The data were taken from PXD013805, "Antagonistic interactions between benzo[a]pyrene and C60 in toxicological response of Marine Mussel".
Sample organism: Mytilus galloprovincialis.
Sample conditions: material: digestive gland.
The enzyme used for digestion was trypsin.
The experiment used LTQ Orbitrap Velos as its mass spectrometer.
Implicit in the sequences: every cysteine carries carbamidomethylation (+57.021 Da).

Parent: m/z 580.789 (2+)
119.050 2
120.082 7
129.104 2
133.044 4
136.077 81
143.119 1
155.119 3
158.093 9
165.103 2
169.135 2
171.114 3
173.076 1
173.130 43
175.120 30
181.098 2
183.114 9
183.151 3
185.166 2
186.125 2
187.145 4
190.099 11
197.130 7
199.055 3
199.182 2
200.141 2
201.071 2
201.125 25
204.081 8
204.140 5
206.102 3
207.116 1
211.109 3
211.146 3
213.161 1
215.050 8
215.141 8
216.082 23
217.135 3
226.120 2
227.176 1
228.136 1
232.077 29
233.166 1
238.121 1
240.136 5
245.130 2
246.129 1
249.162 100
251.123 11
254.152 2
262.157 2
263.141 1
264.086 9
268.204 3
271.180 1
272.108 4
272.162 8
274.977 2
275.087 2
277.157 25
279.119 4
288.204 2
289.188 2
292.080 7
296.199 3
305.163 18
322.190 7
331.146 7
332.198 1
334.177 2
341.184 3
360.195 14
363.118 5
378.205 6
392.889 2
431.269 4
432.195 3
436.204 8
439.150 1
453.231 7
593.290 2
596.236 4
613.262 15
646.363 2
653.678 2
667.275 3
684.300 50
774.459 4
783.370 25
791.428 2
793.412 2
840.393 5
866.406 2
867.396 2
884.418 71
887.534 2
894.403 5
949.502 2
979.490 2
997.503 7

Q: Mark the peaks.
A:
175.120 → y1 +R
322.190 → y2 +F
453.231 → y3 +M
613.262 → y4 +C
684.300 → y5 +A
783.370 → y6 +V
884.418 → y7 +T
997.503 → y8 +L
277.157 → b2 +YL
378.205 → b3 +T
158.093 → y1-17
305.163 → y2-17
436.204 → y3-17
596.236 → y4-17
667.275 → y5-17
866.406 → y7-18
867.396 → y7-17
979.490 → y8-18
360.195 → b3-18
249.162 → a2
143.119 → VA-28 internal
171.114 → VA internal
173.130 → TV-28 internal
183.114 → TV-18 internal
187.145 → LT-28 internal
197.130 → LT-18 internal
201.125 → TV internal
204.081 → AC-28 internal
215.141 → LT internal
232.077 → AC internal
251.123 → MF-28 internal
254.152 → TVA-18 internal
264.086 → CM-28 internal
272.162 → TVA internal
279.119 → MF internal
292.080 → CM internal
331.146 → VAC internal
363.118 → ACM internal
432.195 → TVAC internal
439.150 → CMF internal
120.082 → imm(F)
133.044 → imm(C(cam))
136.077 → imm(Y)

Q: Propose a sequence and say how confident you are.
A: YLTVACMFR, 99%

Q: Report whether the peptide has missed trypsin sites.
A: No.

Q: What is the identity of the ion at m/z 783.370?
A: m/z 783.370 is y6: the last 6 residues (VACMFR), charge 1+.

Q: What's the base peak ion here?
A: m/z 249.162 represents a2, namely the first 2 residues (YL), charge 1+, minus CO.

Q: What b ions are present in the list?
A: b2 and b3.